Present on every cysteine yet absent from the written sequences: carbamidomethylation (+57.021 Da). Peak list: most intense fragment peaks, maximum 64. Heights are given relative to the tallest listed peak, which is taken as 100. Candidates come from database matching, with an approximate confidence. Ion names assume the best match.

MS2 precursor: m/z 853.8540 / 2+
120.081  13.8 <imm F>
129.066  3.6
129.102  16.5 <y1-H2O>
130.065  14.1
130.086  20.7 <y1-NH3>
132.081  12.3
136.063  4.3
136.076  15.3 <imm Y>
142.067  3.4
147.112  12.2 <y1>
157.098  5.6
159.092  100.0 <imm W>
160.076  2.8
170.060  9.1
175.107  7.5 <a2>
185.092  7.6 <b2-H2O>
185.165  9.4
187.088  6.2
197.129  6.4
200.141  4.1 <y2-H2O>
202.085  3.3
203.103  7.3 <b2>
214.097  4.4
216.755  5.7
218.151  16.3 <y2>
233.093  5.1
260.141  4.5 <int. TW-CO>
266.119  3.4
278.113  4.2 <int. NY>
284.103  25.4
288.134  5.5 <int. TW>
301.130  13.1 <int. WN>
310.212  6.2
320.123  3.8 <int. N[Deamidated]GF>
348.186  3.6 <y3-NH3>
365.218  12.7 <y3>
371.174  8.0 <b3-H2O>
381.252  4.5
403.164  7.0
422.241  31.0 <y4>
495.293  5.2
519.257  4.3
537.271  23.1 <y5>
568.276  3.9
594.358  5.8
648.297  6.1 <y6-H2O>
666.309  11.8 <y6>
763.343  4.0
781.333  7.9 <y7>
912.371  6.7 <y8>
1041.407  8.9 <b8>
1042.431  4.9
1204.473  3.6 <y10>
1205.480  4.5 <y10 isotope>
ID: TTWNYEMDEN[Deamidated]GFAK - high, 99%
Modified residues: deamidation on N10
Molecular formula: C75H103N17O27S
Precursor mass error: +0.3 ppm
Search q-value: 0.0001
Species: Proteus mirabilis
Observed mass: 1705.693 Da
Residues the ladder does not order: W3-N4, Y5-E6

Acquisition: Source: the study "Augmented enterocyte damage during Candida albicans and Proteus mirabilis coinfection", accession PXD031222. Species listed for the study: Candida albicans and Proteus mirabilis HI4320. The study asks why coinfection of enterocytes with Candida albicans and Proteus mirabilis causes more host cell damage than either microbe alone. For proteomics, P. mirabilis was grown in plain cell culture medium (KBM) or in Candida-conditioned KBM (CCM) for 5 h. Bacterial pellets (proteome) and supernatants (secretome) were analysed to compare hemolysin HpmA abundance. Proteins were proteolysed with trypsin. Mass spectrometer: Q Exactive HF.